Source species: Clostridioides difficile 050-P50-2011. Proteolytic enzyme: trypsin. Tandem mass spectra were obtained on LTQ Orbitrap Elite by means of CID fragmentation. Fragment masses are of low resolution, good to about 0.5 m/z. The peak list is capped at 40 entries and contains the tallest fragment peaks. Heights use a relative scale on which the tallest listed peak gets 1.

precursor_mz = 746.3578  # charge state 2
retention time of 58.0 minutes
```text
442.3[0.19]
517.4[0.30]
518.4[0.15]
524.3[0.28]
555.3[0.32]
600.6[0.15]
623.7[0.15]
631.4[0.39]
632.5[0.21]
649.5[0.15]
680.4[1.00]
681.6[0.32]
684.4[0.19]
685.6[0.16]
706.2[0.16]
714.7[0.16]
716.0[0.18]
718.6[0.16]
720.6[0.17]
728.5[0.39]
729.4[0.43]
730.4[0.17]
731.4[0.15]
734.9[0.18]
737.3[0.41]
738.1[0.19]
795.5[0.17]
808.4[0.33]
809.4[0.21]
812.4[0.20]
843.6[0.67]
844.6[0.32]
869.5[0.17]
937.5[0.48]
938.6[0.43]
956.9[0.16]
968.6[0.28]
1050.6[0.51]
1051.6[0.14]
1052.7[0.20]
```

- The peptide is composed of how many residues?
  It contains 12 residues.

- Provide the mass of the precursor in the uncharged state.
  Take the m/z, subtract 1.00728, multiply what remains by 2, and you get 1490.701 Da.

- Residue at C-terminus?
  It is arginine (R).

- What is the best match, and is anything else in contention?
  EYENLYYSAIAR
Confidence in the match: 99%

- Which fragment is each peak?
  517.4 [y5]; 600.6 [y10 2+]; 631.4 [b5-H2O]; 649.5 [b5]; 680.4 [y6]; 681.6 [y6 M+1]; 737.3 [p-H2O 2+]; 812.4 [b6]; 843.6 [y7]; 844.6 [y7 M+1]

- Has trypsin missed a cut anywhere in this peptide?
  There are none.

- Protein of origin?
  DNA topoisomerase 3 (topB, A0A9P3YNJ7), residues 152 to 163 (other genes whose proteins hold it: 3).

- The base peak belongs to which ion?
  The ion y6 gives the peak at m/z 680.4; it corresponds to the last 6 residues (YSAIAR), charge 1+.

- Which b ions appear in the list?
  b5 and b6.